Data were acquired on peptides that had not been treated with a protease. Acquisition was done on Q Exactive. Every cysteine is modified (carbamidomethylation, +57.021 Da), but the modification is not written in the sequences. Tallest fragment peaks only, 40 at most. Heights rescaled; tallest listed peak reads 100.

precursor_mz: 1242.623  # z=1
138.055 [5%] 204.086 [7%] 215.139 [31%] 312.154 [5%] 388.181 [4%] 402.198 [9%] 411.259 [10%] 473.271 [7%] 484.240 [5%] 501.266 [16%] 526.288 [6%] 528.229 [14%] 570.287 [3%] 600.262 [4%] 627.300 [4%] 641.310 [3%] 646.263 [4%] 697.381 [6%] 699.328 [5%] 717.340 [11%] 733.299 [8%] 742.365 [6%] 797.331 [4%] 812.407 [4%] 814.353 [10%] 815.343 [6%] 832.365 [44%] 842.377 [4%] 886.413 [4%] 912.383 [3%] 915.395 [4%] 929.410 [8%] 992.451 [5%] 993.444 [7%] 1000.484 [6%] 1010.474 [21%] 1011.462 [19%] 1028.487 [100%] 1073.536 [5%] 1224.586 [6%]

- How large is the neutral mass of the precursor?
  Applying (m/z − 1.00728) × 1 yields 1241.616 Da.

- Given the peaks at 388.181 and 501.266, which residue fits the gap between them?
  Gap: 113.085 | Match: leucine or isoleucine (L/I) | Residue mass: 113.084

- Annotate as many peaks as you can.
  y2 215.139; y4 411.259; y5 526.288; y7 742.365; b4 388.181; b5 501.266; b7 717.340; b8 832.365; b9 929.410; b10 1028.487; b6-H2O 570.287; b7-H2O 699.328; b8-H2O 814.353; b8-NH3 815.343; b10-H2O 1010.474; b10-NH3 1011.462; a5 473.271; DPV internal 312.154; SSNI internal 402.198

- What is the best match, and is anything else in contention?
  VSSNISEDPVPV
Conf.: confident, 99%